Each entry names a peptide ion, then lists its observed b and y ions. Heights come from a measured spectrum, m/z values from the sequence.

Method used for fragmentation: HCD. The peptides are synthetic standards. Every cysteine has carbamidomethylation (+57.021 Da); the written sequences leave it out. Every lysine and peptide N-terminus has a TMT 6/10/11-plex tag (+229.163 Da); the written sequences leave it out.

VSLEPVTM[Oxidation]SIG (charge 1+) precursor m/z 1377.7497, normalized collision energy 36
329.239 519 b1+
416.271 729 b2+
529.355 519 b3+
658.397 999 b4+
720.360 30 y7+
755.450 180 b5+
854.518 120 b6+
955.566 60 b7+

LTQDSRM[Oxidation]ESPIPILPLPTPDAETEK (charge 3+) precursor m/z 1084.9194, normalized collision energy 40
343.254 190 b1+
376.276 609 y1+
444.302 80 b2+
465.764 70 b6++
505.318 290 y2+
509.766 240 y7++
560.290 40 y8++
572.361 50 b3+
603.803 50 b8++
606.366 629 y3+
608.817 20 y9++
647.319 150 b9++
665.359 40 y10++
687.387 519 b4+
695.845 60 b10++
735.409 290 y4+
752.387 260 b11++
774.419 50 b5+
800.914 150 b12++
806.446 719 y5+
857.456 150 b13++
913.998 70 b14++
921.473 220 y6+
930.521 90 b6+
962.524 30 b15++
1018.525 999 y7+
1119.573 140 y8+
1206.599 20 b8+
1216.626 759 y9+
1293.631 30 b9+
1329.710 90 y10+
1426.763 210 y11+
1503.767 50 b11+
1539.847 20 y12+

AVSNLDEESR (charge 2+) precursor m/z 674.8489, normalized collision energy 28
175.119 190 y1+
262.151 999 y2+
301.207 300 b1+
391.194 200 y3+
400.276 230 b2+
487.308 40 b3+
520.236 659 y4+
601.351 80 b4+
635.263 20 y5+
714.435 40 b5+
748.347 10 y6+
829.462 240 b6+
949.422 50 y8+
958.504 70 b7+
1048.491 40 y9+
1087.547 90 b8+

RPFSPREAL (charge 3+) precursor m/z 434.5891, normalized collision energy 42
132.102 678 y1+
193.639 452 b1++
203.139 190 y2+
242.166 36 b2++
315.700 155 b3++
359.216 999 b4++
386.271 166 b1+
407.742 131 b5++
458.748 48 y8++
485.793 24 b6++
488.283 166 y4+
550.314 48 b7++
585.336 868 y5+
585.833 24 b8++
630.393 24 b3+
672.367 488 y6+
717.424 48 b4+
814.477 83 b5+
819.436 166 y7+
916.489 321 y8+

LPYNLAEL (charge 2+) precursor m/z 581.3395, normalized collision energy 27
132.102 60 y1+
261.145 100 y2+
332.182 40 y3+
343.254 80 b1+
440.307 10 b2+
603.370 100 b3+
717.413 999 b4+
830.497 390 b5+
901.534 549 b6+
1030.577 100 b7+

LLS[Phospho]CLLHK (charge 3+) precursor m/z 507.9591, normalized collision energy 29
257.171 979 y2++
313.713 280 y3++
343.254 30 b1+
370.255 40 y4++
376.276 490 y1+
450.270 120 y5++
456.338 20 b2+
513.335 999 y2+
573.801 20 b7++
626.419 140 y3+
783.367 30 b4+
896.451 80 b5+
1009.535 40 b6+

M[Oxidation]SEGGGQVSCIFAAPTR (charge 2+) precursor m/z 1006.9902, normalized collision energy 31
175.119 200 y1+
373.219 450 y3+
377.206 290 b1+
444.257 210 y4+
464.238 160 b2+
515.294 240 y5+
593.280 220 b3+
662.362 340 y6+
775.446 150 y7+
892.403 190 b7+
935.477 310 y8+
991.472 280 b8+
1022.509 669 y9+
1121.577 340 y10+
1238.534 210 b10+
1249.636 160 y11+
1306.657 290 y12+
1363.679 260 y13+
1420.700 999 y14+
1498.687 110 b12+
1549.743 480 y15+
1569.724 190 b13+
1636.775 809 y16+
1640.761 210 b14+

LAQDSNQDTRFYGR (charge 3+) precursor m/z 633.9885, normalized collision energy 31
175.119 67 y1+
343.254 133 b1+
400.214 999 y6++
414.291 67 b2+
542.272 67 y4+
542.350 67 b3+
622.294 533 y10++
657.377 400 b4+
779.356 133 y13++
863.423 133 b13++
1101.537 333 b8+

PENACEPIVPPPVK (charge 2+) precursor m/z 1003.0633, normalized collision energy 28
376.276 110 y1+
456.266 50 b2+
570.308 30 b3+
572.397 80 y3+
641.346 50 b4+
669.450 120 y4+
766.502 999 y5+
801.376 40 b5+
865.571 40 y6+
930.419 200 b6+
1027.472 10 b7+
1075.708 70 y8+
1140.556 90 b8+
1239.624 410 b9+

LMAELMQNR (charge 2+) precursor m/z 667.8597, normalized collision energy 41
175.119 420 y1+
289.162 90 y2+
343.254 470 b1+
417.220 110 y3+
474.295 290 b2+
545.332 270 b3+
548.261 90 y4+
661.345 260 y5+
674.374 999 b4+
787.459 470 b5+
790.388 70 y6+
861.425 160 y7+
918.499 130 b6+
992.465 240 y8+
1046.558 40 b7+